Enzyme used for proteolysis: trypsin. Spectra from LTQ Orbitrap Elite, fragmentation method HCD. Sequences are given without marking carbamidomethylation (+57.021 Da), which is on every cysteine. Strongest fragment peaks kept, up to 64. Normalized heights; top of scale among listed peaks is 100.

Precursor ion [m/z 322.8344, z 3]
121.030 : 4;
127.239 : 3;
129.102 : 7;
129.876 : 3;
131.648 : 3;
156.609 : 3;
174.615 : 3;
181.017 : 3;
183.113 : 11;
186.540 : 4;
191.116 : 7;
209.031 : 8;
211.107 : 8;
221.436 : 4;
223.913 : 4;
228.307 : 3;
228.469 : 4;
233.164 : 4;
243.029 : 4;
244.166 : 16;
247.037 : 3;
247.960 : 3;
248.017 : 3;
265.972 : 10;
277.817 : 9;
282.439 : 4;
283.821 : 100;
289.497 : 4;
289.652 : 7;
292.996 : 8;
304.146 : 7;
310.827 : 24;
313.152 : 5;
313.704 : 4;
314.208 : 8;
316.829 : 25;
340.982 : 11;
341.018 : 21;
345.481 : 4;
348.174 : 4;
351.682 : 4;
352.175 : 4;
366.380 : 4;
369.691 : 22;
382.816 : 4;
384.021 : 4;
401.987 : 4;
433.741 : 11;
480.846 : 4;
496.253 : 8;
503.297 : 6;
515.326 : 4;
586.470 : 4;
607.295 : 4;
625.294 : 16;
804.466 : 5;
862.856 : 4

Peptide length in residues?
Peptide length = 7 residues.

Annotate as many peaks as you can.
244.17 [y(2) +PK]; 191.12 [y(3) 2+ +H]; 496.25 [y(4) +D]; 625.29 [y(5) +E]; 313.15 [y(5) 2+]; 369.69 [y(6) 2+ +L]; 129.10 [y(1)-H2O]; 304.15 [y(5)-H2O 2+]; 314.21 [a(2)]; 316.83 [precursor-H2O 3+]

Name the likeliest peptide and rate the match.
K[+100.0160]LEDHPK, 0.99